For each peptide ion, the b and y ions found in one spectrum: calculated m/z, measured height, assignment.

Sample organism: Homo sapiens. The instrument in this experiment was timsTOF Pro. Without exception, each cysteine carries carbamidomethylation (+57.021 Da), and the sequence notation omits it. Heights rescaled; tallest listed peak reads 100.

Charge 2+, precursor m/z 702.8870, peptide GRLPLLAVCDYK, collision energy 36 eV
310.176 100 y2
425.203 46 y3
537.351 30 b5
585.234 38 y4
650.435 38 b6
721.472 35 b7
820.540 69 b8
868.423 32 y7
981.507 30 y8
1095.598 41 b10
1191.644 55 y10
1258.661 25 b11

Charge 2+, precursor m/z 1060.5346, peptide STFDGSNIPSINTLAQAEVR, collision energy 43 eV
403.230 89 y3
474.267 78 y4
595.236 100 b6
602.326 53 y5
673.363 57 y6
709.279 8 b7
786.447 46 y7
822.363 52 b8
1001.537 63 y9
1119.532 80 b11
1298.706 79 y12
1518.743 10 b15

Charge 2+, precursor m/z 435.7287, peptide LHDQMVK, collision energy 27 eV
366.177 56 b3
377.222 76 y3
494.236 67 b4
620.307 51 y5
625.276 95 b5
757.366 100 y6

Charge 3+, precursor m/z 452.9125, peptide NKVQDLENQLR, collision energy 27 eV
386.719 53 y6^2
444.233 65 y7^2
585.299 61 b5
591.809 45 b10^2
659.347 100 y5
772.431 50 y6
887.458 65 y7

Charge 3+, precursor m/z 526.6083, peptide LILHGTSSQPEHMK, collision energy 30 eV
321.157 45 y5^2
340.259 79 b3
415.212 62 y3
544.255 49 y4
619.783 40 y11^2
635.388 17 b6
641.308 100 y5
722.420 54 b7
769.366 40 y6
809.452 25 b8
937.510 65 b9
943.430 39 y8
1101.499 20 y10

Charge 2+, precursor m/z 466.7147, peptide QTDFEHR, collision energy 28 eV
312.178 100 y2
441.220 49 y3
588.289 86 y4
703.316 39 y5
758.310 31 b6
804.363 87 y6

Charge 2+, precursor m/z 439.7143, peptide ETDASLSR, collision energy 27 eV
262.151 50 y2
375.235 41 y3
462.267 64 y4
533.304 48 y5
648.331 100 y6

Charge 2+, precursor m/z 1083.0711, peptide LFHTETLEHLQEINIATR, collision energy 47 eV
398.219 86 b3
574.331 100 y5
687.415 58 y6
944.516 41 y8
971.483 68 b8
1057.600 58 y9
1194.659 54 y10
1436.786 18 y12
1537.833 60 y13

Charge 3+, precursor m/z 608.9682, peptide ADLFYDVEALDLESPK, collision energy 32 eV
300.155 69 b3
331.198 100 y3
501.261 91 y9^2
573.324 64 y5
688.351 66 y6
725.314 55 b6
872.472 55 y8
1001.515 61 y9

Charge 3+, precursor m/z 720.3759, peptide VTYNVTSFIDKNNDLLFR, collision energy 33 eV
322.187 84 y2
446.238 62 y7^2
478.230 59 b4
548.355 91 y4
577.298 52 b5
624.341 65 y10^2
663.382 43 y5
697.875 66 y11^2
741.391 96 y12^2
777.425 100 y6
791.915 40 y13^2
841.449 82 y14^2
891.468 74 y7
898.471 54 y15^2
980.002 66 y16^2
1019.563 28 y8
1030.526 49 y17^2
1134.590 32 y9
1247.674 54 y10
1268.652 43 b11
1394.743 13 y11
1481.775 38 y12

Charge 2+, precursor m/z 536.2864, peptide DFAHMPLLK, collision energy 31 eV
263.103 57 b2
373.281 45 y3
470.334 100 y4
471.199 70 b4
601.374 77 y5
602.239 97 b5
699.292 48 b6
738.433 70 y6
809.470 66 y7
812.376 51 b7
925.460 22 b8